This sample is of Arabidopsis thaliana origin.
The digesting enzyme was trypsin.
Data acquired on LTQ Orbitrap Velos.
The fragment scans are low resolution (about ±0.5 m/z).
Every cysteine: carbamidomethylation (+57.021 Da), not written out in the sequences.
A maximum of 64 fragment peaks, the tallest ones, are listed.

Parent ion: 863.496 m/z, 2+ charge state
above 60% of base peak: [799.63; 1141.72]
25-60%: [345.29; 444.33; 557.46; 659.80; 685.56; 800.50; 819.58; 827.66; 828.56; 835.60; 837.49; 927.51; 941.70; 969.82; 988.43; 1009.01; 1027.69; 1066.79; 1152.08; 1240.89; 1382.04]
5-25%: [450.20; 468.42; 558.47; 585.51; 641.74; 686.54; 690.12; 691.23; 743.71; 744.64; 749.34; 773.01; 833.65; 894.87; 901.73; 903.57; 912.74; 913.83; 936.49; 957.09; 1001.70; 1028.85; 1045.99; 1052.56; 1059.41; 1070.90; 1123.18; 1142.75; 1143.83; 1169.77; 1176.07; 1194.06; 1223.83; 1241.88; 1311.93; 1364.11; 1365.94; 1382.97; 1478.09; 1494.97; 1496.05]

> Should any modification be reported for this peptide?
Modifications to report: none.

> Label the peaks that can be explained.
345.29 -> y3 +LGR | 444.33 -> y4 +V | 557.46 -> y5 +L | 685.56 -> y7 +GA | 799.63 -> y8 +N | 912.74 -> y9 +L | 1141.72 -> y11 +DN | 1240.89 -> y12 +V | 1311.93 -> y13 +A | 585.51 -> b6 | 927.51 -> b9 +DNL | 1169.77 -> b12 +NGA | 1494.97 -> b15 +LVL | 468.42 -> b5-H2O | 558.47 -> y5+i | 686.54 -> y7+i | 800.50 -> y8+i | 1142.75 -> y11+i | 1241.88 -> y12+i | 1496.05 -> b15+i

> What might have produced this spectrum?
STILAVDNLNGALVLGR
Assignment confidence: 98%
Competing matches: none found